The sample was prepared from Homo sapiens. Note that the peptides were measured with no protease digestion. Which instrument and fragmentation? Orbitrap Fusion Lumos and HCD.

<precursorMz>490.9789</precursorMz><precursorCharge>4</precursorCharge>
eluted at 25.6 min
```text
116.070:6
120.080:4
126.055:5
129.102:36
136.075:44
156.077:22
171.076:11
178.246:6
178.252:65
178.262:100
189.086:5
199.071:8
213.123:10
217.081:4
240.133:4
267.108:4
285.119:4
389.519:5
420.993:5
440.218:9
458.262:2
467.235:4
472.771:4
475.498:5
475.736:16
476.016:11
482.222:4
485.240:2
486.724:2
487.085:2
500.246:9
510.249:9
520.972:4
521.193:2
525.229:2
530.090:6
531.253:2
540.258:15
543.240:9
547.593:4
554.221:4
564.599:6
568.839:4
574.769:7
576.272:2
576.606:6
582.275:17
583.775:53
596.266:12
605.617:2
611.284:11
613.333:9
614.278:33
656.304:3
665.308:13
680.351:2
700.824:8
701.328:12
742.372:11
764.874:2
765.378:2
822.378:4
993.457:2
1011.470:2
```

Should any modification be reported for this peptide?
No, none.

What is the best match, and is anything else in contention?
ESSEKAYSEAHEISKEH (prob. 99%)

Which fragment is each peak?
immonium Y = 136.08 | y1 = 156.08 | a2 = 189.09 | b2-H2O = 199.07 | b2 = 217.08 | y2-H2O = 267.11 | y2 = 285.12 | y10^3+ = 389.52 | y7^2+ = 440.22 | internal EISK = 458.26 | y8^2+ = 475.74 | p-NH3^4+ = 486.72 | y4 = 500.25 | y13^3+ = 510.25 | y9-H2O^2+ = 531.25 | y9^2+ = 540.26 | b5-H2O = 543.24 | y10-H2O^2+ = 574.77 | y15^3+ = 582.28 | y10^2+ = 583.78 | y16^3+ = 611.28 | y5 = 613.33 | b6-H2O = 614.28 | y11-H2O^2+ = 656.30 | y11^2+ = 665.31 | y12^2+ = 700.82 | y12^2+ M+1 = 701.33 | y6 = 742.37 | y13^2+ = 764.87 | y13^2+ M+1 = 765.38

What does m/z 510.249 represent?
The peak at m/z 510.249 comes from y13^3+, that is, the last 13 residues (KAYSEAHEISKEH), charge 3+.

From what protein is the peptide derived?
14-3-3 protein gamma (YWHAG, P61981), residues 148 to 164.

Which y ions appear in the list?
y1, y2, y4, y5, y6, y7, y8, y9, y10, y11, y12, y13, y15 and y16.

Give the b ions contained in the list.
b2.